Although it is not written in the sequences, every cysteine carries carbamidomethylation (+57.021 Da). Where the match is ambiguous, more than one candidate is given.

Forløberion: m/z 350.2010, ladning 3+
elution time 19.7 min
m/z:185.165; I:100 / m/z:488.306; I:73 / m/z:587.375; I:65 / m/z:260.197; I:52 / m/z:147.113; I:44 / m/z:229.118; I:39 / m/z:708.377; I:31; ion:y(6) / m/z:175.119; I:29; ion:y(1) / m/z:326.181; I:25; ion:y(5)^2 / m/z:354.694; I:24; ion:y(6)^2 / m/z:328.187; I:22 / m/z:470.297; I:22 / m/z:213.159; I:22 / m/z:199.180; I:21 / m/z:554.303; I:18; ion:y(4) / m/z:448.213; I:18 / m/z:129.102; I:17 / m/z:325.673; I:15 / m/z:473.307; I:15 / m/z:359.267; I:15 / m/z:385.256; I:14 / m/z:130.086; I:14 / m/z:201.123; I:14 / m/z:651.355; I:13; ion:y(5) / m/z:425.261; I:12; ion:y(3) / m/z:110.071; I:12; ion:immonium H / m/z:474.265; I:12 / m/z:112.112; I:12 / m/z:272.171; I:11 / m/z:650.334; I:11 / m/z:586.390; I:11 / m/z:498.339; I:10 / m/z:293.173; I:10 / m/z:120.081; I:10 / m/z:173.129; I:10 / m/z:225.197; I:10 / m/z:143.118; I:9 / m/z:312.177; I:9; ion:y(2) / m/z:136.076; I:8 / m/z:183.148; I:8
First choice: AGLVGPELHR
Est. probability: 99%
PTMs: none | Molecular formula: C46H77N15O13 | Error: -1.3 ppm | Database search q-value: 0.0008 | Protein match: Epiplakin 1 (EPPK1, A0A3Q1LMV9) | Protein positions: 344-353 | Protein's organism: Bos taurus | Measured neutral mass: 1047.581 Da

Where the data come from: Organism: Bos taurus. Rumen epithelium ground in liquid nitrogen, lysed in urea buffer, reduced, alkylated, acetone precipitated, trypsin digested and C18 desalted. Label-free nanoLC-MS/MS on a C18 column with a Q Exactive HF, data-dependent top-40 HCD. Recorded for this sample: strain: Holstein; material: rumen epithelium. The proteins underwent trypsin digestion. Recorded with HCD fragmentation (instrument: Q Exactive HF).